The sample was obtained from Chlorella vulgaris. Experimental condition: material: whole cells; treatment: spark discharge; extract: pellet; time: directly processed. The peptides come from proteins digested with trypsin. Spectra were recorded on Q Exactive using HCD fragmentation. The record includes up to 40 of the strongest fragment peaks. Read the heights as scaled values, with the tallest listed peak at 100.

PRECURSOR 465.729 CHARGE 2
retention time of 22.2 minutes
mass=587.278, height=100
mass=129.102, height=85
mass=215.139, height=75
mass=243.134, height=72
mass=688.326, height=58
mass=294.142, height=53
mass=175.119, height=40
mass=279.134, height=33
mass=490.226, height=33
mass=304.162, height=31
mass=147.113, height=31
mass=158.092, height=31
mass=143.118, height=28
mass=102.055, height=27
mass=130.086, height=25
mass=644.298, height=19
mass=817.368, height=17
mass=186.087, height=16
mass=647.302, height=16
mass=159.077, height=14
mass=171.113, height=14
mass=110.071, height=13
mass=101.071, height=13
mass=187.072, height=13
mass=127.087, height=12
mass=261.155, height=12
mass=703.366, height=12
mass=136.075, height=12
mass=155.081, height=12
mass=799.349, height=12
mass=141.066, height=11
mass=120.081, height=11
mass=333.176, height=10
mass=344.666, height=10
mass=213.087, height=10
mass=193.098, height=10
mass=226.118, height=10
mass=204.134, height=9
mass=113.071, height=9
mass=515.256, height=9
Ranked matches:
- LETPGEER | confident, 99%
Molecular formula: C38H63N11O16
Calculated mass: 929.4454 Da
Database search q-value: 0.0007
Species: Chlorella vulgaris
Order taken from the database: G5-E6
Peak identities:
102.055 immonium E
127.087 internal PG-CO
155.081 internal PG
158.092 y1-NH3
159.077 internal GE-CO
175.119 y1
187.072 internal GE
215.139 a2
243.134 b2
294.142 y5(2+)
304.162 y2
344.666 y6(2+)
490.226 y4
587.278 y5
688.326 y6
817.368 y7